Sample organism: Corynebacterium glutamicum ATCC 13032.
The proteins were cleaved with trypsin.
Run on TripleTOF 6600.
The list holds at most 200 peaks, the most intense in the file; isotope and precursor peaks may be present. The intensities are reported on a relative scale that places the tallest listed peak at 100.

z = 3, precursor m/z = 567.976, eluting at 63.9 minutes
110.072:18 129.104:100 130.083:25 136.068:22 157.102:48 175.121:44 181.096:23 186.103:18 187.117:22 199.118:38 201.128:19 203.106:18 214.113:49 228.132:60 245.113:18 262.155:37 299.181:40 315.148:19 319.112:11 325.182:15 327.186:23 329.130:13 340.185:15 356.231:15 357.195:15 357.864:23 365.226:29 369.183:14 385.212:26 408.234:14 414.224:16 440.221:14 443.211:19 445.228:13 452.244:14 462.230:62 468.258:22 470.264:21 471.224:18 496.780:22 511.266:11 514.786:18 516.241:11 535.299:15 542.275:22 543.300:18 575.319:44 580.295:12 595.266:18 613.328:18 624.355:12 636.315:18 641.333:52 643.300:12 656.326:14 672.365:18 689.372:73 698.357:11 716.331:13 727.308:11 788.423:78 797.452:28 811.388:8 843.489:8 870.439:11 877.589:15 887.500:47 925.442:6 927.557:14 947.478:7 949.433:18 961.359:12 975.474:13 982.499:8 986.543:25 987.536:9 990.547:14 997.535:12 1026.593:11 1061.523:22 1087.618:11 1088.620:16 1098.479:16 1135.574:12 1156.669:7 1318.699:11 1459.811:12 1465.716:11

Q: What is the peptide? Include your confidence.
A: GVAGVSGSTVVVNLAESR - 99%

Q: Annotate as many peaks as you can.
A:
129.104: a2+
175.121: y1+
228.132: b3+
262.155: y2+
462.230: y4+
535.299: y10-H2O++
575.319: y5+
689.372: y6+
698.357: b9-H2O+
788.423: y7+
887.500: y8+
1087.618: y10+
1318.699: y13+

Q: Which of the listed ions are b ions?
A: b3.